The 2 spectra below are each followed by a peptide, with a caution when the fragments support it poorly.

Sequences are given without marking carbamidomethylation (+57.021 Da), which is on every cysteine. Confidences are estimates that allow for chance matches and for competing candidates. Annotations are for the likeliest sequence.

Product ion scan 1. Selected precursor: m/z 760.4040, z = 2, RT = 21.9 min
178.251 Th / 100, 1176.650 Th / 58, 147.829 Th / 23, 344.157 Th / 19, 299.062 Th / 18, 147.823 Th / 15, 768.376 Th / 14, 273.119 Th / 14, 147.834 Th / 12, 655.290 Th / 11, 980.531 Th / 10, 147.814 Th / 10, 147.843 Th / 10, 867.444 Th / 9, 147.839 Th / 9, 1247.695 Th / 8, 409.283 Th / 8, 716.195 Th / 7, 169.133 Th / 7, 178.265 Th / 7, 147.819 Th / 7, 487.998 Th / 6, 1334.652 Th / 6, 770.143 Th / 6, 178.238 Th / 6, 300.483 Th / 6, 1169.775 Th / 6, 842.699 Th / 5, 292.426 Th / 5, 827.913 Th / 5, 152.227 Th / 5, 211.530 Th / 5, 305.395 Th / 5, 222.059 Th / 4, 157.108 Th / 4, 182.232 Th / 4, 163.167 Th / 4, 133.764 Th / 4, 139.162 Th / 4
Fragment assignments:
655.290: y5
768.376: y6
867.444: y7
980.531: y8
1176.650: y10
1247.695: y11
273.119: b3
344.157: b4
409.283: internal PVLV
Call: SGQAPVLVIYED[Methyl]SK
How sure: very low
Alternatives: SGQAPVLVIYE[Methyl]DSK (very low)
These differ only in where the modification sits.

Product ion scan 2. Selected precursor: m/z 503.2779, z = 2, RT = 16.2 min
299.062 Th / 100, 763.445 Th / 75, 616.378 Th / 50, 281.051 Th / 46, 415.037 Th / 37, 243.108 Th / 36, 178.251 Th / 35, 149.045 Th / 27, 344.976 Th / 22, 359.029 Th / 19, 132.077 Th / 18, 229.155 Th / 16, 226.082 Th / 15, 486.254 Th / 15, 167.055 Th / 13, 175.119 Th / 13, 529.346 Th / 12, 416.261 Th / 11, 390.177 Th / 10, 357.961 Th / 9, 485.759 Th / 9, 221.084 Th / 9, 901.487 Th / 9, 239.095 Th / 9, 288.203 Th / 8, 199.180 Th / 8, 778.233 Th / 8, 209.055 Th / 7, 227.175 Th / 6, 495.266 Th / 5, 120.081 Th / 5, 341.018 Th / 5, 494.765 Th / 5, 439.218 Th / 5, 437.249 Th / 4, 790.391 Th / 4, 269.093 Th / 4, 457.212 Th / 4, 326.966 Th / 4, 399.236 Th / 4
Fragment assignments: no ion series assigned
Call: no peptide assigned

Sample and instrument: Source organism: Homo sapiens. The digesting enzyme was trypsin. Note that the data were acquired on Orbitrap Fusion Lumos with HCD fragmentation.